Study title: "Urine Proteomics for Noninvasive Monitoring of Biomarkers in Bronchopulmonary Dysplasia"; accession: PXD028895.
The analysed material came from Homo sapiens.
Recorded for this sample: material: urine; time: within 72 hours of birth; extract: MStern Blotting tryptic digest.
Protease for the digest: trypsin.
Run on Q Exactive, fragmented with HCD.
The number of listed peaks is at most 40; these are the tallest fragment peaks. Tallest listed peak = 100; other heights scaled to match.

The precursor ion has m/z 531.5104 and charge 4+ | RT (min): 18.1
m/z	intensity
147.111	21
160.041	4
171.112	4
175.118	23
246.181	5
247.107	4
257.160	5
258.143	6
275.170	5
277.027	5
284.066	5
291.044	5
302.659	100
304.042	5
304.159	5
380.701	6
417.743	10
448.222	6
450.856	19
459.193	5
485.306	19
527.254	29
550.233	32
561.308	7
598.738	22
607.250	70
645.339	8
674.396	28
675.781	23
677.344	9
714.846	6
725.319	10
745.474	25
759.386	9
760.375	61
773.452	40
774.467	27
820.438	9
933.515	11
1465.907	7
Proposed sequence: QYRLIVHNGYC[Carbamidomethyl]DGRSER, probability 0.99
Modifications: carbamidomethylation on C11
Calculated monoisotopic mass: 2122.0127 Da
Precursor error: -0.1 ppm
Explained intensity: 59%
Bonds covered: 9 of 16
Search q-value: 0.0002
Protein: Retinol-binding protein 4 (RBP4, P02753)
Protein's organism: Homo sapiens
Order not fixed by the main ion series: Q1-R3, G9-D12, G13-S15
Marked peaks:
  175.12 y1
  302.66 y5++
  304.16 y2
  448.22 b3
  450.86 y11+++
  527.25 p-NH3++++
  550.23 y9++
  561.31 b4
  598.74 y10-NH3++
  607.25 y10++
  674.40 b5
  675.78 y11++
  725.32 y12++
  773.45 b6